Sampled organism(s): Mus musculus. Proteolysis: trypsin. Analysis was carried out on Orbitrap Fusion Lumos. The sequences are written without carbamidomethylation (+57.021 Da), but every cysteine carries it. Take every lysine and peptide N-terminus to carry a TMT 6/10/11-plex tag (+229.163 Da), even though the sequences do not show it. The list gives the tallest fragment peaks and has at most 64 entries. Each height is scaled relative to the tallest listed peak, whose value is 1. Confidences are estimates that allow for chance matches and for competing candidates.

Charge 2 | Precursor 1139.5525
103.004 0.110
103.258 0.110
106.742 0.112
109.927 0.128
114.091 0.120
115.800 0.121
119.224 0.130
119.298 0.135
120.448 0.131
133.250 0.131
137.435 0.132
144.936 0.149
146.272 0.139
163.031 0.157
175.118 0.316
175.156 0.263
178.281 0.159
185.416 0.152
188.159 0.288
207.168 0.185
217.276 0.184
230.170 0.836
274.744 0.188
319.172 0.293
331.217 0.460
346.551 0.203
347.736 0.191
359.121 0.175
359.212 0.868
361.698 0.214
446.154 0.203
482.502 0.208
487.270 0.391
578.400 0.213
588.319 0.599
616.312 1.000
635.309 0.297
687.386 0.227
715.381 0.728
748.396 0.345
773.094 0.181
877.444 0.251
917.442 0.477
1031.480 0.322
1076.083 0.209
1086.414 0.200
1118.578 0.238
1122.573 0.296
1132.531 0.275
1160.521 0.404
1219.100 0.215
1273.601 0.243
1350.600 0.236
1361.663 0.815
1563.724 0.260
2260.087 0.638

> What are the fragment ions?
175.118: y1 | 319.172: y3 | 635.309: y6 | 748.396: y7 | 1118.578: y10 | 1361.663: y12 | 1563.724: y14 | 359.212: b1 | 487.270: b2 | 616.312: b3 | 715.381: b4 | 917.442: b6 | 1031.480: b7 | 1160.521: b8 | 1273.601: b9 | 331.217: a1 | 588.319: a3 | 687.386: a4 | 1132.531: a8 | 359.121: int(DNE) | 446.154: int(SDNE) | 230.170: tag ion

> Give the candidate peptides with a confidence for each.
EQEVSDNELQELSTQGSR
Assignment confidence: 99%

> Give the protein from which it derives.
Clusterin (Clu, Q06890), residues 22 to 39.

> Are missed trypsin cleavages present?
No, none.